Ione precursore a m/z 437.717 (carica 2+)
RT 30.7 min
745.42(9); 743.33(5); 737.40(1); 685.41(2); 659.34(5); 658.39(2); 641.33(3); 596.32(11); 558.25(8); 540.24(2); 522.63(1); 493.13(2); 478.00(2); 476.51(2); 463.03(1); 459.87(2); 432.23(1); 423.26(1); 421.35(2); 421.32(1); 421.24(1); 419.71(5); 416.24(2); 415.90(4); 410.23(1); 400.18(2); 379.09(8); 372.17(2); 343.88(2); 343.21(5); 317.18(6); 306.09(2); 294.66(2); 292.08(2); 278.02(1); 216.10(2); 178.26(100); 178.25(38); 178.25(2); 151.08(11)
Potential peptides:
- NTPSGTNAL | high, 90%
Mods: none
Monoisotopic mass: 873.4192 Da
Bonds covered: 4 of 8
Observed mass: 873.419 Da
Stretches of unproven order: N1-T2, P3-S4, G5-T6, N7-A8
Fragment ions: 317.18 y3+; 659.34 y7+; 216.10 b2+; 400.18 b4+; 558.25 b6+; 743.33 b8+; 641.33 y7-H2O+; 540.24 b6-H2O+

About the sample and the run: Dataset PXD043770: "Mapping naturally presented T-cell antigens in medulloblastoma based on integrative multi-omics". Source organism: Homo sapiens. Experimental condition: material: brain tumor tissue; clinical group: medulloblastoma; extract: HLA class I immunoprecipitation (W6/32). Prep note: protease digestion skipped. Instrument: Orbitrap Fusion Lumos; fragmentation: CID.